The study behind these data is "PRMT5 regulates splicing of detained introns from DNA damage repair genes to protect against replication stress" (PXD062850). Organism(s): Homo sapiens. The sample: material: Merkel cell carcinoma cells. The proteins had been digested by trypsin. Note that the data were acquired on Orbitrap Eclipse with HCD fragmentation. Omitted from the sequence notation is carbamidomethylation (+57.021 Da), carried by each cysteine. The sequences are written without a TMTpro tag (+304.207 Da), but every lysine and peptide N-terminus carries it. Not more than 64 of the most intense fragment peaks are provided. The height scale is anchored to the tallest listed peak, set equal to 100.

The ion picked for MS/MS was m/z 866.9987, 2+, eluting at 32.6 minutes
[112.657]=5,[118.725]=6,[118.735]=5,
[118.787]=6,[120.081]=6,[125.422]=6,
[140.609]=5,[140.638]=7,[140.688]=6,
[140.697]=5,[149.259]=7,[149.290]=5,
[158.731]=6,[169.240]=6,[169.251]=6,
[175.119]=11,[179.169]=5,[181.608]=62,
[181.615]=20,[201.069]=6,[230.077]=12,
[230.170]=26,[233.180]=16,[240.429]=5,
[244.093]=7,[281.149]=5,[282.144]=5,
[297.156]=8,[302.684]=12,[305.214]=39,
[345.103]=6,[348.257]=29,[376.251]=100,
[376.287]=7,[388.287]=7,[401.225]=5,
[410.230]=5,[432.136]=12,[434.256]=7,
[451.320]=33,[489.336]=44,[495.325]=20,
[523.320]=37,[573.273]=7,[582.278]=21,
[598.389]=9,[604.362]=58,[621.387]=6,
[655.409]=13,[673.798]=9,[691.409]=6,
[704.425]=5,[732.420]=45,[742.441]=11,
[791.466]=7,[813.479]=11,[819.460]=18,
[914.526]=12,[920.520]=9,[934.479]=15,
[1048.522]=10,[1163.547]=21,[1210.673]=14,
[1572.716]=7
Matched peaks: 451.320 y1 | 598.389 y2 | 655.409 y3 | 742.441 y4 | 813.479 y5 | 914.526 y6 | 1210.673 y9 | 376.251 b1 | 523.320 b2 | 691.409 b4 | 920.520 b6 | 348.257 a1 | 495.325 a2 | 297.156 PAQ internal | 120.081 immonium F | 305.214 cleaved tag
Rank 1: AFPAQTASGFK
Certainty: firm, 99%
PTMs: only the fixed ones; Error: +1.4 ppm; Share of listed intensity explained: 38%; From protein: BAR/IMD domain-containing adapter protein 2 (BAIAP2, Q9UQB8); Position in protein: 477-487; Organism: Homo sapiens; Precursor neutral mass: 1731.983 Da; Residues the ladder does not order: P3-A4